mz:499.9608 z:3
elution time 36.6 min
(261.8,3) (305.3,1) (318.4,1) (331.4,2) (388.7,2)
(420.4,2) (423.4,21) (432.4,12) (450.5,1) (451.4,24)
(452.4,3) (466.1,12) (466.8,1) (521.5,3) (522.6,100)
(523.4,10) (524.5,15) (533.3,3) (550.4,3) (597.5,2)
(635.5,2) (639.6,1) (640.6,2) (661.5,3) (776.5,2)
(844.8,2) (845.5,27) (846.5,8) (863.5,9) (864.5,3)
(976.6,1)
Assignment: [+304.2054]-DIQDSIAK[+304.2054] (0.99)
Chemical formula: C51[13C]14H112N16[15N]2O21; Precursor error: -3.6 ppm; Share of listed intensity explained: 87%; Cleavages seen: 6 of 7; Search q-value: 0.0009
Matched peaks: y2^2 at 261.8; b5-18^2 at 423.4; b5^2 at 432.4; y1 at 451.4; y1 M+1 at 452.4; y2 at 522.6; y2 M+1 at 523.4; b7^2 at 524.5; b2 at 533.3; y3 at 635.5; b3 at 661.5; b4 at 776.5; b5-18 at 845.5; b5-18 M+1 at 846.5; b5 at 863.5; b5 M+1 at 864.5; b6 at 976.6

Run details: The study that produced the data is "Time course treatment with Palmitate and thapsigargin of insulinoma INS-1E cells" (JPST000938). The specimen is from Rattus rattus. Sample details: material: INS-1E insulinoma cells; strain: INS-1E. Enzyme: trypsin. MS instrument: LTQ Orbitrap Velos | fragmentation: CID. Fragment tolerance: 0.5 m/z.